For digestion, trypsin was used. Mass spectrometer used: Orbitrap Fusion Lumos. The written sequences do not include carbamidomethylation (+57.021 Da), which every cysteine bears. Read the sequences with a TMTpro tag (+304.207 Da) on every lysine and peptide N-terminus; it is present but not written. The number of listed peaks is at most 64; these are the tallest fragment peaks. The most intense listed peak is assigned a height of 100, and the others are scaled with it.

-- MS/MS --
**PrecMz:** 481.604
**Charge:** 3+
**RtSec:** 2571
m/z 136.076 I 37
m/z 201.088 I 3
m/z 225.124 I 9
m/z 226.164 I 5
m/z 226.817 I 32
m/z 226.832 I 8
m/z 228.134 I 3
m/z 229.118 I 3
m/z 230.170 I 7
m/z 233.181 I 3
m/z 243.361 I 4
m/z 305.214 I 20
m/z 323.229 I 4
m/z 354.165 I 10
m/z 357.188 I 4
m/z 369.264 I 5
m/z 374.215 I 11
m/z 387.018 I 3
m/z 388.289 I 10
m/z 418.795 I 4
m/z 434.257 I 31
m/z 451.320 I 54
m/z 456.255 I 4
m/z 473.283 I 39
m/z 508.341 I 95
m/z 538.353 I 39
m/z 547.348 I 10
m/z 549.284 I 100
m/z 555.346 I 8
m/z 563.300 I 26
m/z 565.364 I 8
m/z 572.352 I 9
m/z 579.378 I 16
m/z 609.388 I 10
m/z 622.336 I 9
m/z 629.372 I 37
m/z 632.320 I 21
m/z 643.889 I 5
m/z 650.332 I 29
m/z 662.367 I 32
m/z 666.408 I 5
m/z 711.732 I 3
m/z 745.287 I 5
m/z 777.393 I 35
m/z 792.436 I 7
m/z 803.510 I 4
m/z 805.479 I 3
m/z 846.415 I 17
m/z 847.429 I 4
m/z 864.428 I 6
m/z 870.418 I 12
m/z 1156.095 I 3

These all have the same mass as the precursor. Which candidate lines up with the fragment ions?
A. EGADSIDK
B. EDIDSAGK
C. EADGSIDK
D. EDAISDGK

EDIDSAGK, labeled B.

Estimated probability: 0.99
Interpreted peaks: 549.284 b2+, 508.341 y2+, 451.320 y1+, 777.393 b4+, 662.367 b3+, 434.257 b1+, 305.214 intact tag, 846.415 b5-H2O+, 579.378 y3+, 864.428 b5+, 666.408 y4+, 226.164 y1++, 229.118 internal DI
Likely also present: EESYGVVQAR, 3+, precursor 481.26. Ions: 374.215 y3+, 473.283 y4+, 563.300 b2+, 572.352 y5+, 629.372 y6+, 650.332 b3+, 792.436 y7+, 870.418 b5+